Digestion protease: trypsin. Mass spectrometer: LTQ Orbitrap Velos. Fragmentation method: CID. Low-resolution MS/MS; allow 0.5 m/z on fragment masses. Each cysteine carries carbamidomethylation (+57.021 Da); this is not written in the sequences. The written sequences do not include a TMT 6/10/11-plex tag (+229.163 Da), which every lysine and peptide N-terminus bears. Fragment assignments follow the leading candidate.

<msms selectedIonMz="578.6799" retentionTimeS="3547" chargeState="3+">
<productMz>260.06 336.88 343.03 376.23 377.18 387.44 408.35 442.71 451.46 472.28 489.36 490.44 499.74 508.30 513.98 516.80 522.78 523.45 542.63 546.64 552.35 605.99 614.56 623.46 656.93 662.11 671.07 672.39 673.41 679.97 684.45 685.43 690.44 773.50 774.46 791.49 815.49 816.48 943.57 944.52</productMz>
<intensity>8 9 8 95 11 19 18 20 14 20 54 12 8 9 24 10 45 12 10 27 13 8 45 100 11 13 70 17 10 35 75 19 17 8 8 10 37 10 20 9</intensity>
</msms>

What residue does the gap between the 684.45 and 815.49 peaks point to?
Subtraction gives 131.04, which matches the residue mass of methionine (M) (131.04).

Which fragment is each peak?
y1+	376.23
y1+ M+1	377.18
b5++	408.35
y6-H2O++	451.46
b2+ or b6++	472.28
y2+	489.36
y2+ M+1	490.44
b7-H2O++	513.98
y7-H2O++	516.80
b7++	522.78
b9-H2O++	614.56
b9++	623.46
b10-H2O++	671.07
y4-H2O+	672.39
b10++	679.97
b4+	684.45
b4+ M+1	685.43
y4+	690.44
y5-H2O+	773.50
y5-NH3+	774.46
y5+	791.49
b5+	815.49
b5+ M+1	816.48
b6+	943.57
b6+ M+1	944.52

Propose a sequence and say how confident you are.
{"LEVIMQTNSLK": "very high, 99%"}

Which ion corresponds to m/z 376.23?
m/z 376.23 represents y1+, namely the last residue (K), charge 1+.

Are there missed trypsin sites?
Zero missed sites.

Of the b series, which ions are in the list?
b4, b5, b6, b7, b9 and b10.